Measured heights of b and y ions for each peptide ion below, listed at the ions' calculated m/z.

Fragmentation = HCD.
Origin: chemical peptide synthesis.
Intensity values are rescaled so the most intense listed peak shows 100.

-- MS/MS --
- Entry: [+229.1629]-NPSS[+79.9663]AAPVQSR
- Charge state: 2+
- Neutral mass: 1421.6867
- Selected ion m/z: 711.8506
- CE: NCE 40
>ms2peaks
175.119=42(y1) 262.151=16(y2) 344.213=100(b1) 441.266=5(b2) 528.298=5(b3) 586.331=27(y5)
657.368=12(y6) 728.405=18(y7) 837.371=5(b6)

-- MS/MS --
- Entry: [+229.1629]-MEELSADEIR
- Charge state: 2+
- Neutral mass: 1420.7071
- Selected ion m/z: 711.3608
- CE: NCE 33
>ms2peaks
175.119=68(y1) 288.203=50(y2) 361.211=22(b1) 417.246=61(y3) 490.253=26(b2) 619.296=36(b3)
690.342=20(y6) 732.380=33(b4) 803.426=19(y7) 819.412=23(b5) 890.449=8(b6) 932.468=21(y8)
1005.476=100(b7) 1061.511=29(y9) 1134.519=69(b8)

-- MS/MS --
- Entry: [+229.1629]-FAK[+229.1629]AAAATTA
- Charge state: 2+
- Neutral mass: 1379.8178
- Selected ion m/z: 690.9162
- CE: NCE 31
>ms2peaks
191.103=9(y2) 292.150=3(y3) 377.239=9(b1) 448.276=4(b2) 474.308=35(b5^2) 509.826=60(b6^2)
545.345=90(b7^2) 595.869=100(b8^2) 646.392=53(b9^2) 805.534=2(b3) 876.571=2(b4) 933.557=5(y8)
947.608=4(b5) 1004.594=6(y9) 1018.645=5(b6) 1089.682=6(b7) 1190.730=2(b8)

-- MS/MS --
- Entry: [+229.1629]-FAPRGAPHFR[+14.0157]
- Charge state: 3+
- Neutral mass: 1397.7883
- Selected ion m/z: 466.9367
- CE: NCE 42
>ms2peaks
189.135=100(y1) 237.135=33(y3^2) 285.661=10(y4^2) 336.203=19(y2) 351.218=13(b4^2) 377.239=55(b1)
379.729=9(b5^2) 415.248=25(b6^2) 448.276=79(b2) 463.774=20(b7^2) 473.262=21(y3) 476.267=4(y8^2)
511.786=5(y9^2) 532.304=10(b8^2) 570.315=30(y4) 641.352=17(y5) 698.373=18(y6)

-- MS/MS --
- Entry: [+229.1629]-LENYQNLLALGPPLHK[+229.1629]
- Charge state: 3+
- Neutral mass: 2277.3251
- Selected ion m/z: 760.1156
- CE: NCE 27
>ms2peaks
257.171=2(y2^2) 343.254=1(b1) 362.239=3(y4^2) 376.276=7(y1) 410.766=100(y5^2) 439.276=42(y6^2)
472.297=2(b2) 495.819=18(y7^2) 513.335=8(y2) 531.337=9(y8^2) 586.340=2(b3) 587.879=4(y9^2)
626.419=2(y3) 723.471=9(y4) 749.403=3(b4) 820.524=25(y5) 877.546=20(y6) 952.036=2(b15^2)
990.630=5(y7) 1061.667=5(y8) 1104.589=5(b7) 1174.751=1(y9) 1217.673=3(b8) 1288.710=4(b9)
1401.794=4(b10) 1458.815=6(b11)

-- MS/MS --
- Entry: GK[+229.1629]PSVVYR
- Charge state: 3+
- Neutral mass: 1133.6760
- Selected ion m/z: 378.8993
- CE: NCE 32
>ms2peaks
175.119=23(y1) 338.182=10(y2) 360.706=9(y6^2) 415.287=100(b2) 437.251=26(y3) 536.319=34(y4)
599.371=1(b4) 623.351=95(y5) 720.404=18(y6)

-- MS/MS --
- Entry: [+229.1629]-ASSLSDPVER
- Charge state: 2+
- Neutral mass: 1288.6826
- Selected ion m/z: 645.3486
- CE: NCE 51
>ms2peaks
175.119=100(y1) 301.207=29(b1) 304.162=12(y2) 308.158=2(y5^2) 388.239=26(b2) 403.230=5(y3)
475.271=48(b3) 500.283=89(y4) 588.355=15(b4) 675.387=8(b5) 790.414=30(b6)

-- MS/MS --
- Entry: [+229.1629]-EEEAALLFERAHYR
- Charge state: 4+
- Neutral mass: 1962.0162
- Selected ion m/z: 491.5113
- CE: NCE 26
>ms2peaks
175.119=3(y1) 351.693=3(y5^2) 359.213=3(b1) 364.530=8(y8^3) 402.224=11(y9^3) 416.215=7(y6^2)
425.903=5(y10^3) 449.582=2(y11^3) 488.255=15(b2) 489.749=68(y7^2) 546.291=100(y8^2) 602.833=68(y9^2)
617.298=36(b3) 638.352=48(y10^2) 673.870=16(y11^2) 688.335=41(b4) 759.372=45(b5) 872.456=15(b6)

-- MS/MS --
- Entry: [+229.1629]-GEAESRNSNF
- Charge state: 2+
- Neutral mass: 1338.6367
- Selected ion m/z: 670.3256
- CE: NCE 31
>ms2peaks
166.086=3(y1) 280.129=8(y2) 287.192=7(b1) 416.234=27(b2) 430.227=29(b6^2) 487.271=23(b3)
530.765=12(b8^2) 587.786=45(b9^2) 616.314=100(b4) 703.346=17(b5) 724.337=68(y6) 853.380=8(y7)
924.417=31(y8) 1053.460=10(y9)

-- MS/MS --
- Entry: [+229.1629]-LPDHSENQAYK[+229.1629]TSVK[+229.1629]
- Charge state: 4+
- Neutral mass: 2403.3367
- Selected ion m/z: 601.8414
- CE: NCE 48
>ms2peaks
343.254=54(b1) 346.700=23(b4^2) 376.276=24(y1) 390.216=10(b5^2) 440.307=3(b2) 454.737=2(b6^2)
475.344=8(y2) 510.845=4(y5^2) 511.759=4(b7^2) 555.334=100(b3) 562.376=9(y3) 592.376=6(y6^2)
627.895=3(y7^2) 663.424=9(y4) 692.393=5(b4)

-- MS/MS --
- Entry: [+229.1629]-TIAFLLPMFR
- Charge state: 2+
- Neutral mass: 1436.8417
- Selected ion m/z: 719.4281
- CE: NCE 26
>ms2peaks
175.119=46(y1) 331.218=45(b1) 444.302=44(b2) 515.339=34(b3) 550.281=40(y4) 662.407=28(b4)
663.365=26(y5) 775.492=37(b5) 776.449=30(y6) 888.576=100(b6) 994.554=57(y8) 1107.638=51(y9)
1116.669=14(b8) 1263.737=20(b9)

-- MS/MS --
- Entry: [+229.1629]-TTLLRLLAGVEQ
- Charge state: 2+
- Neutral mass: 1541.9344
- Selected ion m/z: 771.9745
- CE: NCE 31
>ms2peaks
147.076=18(y1) 276.119=9(y2) 331.218=9(b1) 520.855=9(b7^2) 556.374=9(b8^2) 584.884=9(b9^2)
634.419=27(b10^2) 698.940=100(b11^2) 1212.731=9(y11)

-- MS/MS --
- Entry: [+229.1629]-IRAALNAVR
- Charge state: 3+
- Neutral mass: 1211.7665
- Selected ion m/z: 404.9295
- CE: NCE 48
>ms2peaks
175.119=100(y1) 250.181=26(b2^2) 274.187=8(y2) 285.700=6(b3^2) 321.218=12(b4^2) 343.254=33(b1)
345.224=9(y3) 377.760=4(b5^2) 434.782=8(b6^2) 459.267=11(y4) 499.355=4(b2) 570.393=4(b3)
572.352=4(y5) 641.430=4(b4) 643.389=3(y6) 714.426=10(y7) 868.557=3(b6)

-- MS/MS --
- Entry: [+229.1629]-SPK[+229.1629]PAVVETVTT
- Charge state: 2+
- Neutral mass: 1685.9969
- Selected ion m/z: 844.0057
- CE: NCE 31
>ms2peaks
221.113=5(y2) 317.202=7(b1) 519.839=23(b6^2) 569.373=23(b7^2) 633.895=59(b8^2) 684.419=100(b9^2)
733.953=46(b10^2) 771.513=7(b3) 784.477=31(b11^2) 939.603=2(b5) 1038.671=5(b6) 1137.740=5(b7)
1266.782=6(b8) 1367.830=4(b9) 1370.809=3(y11) 1466.898=2(b10)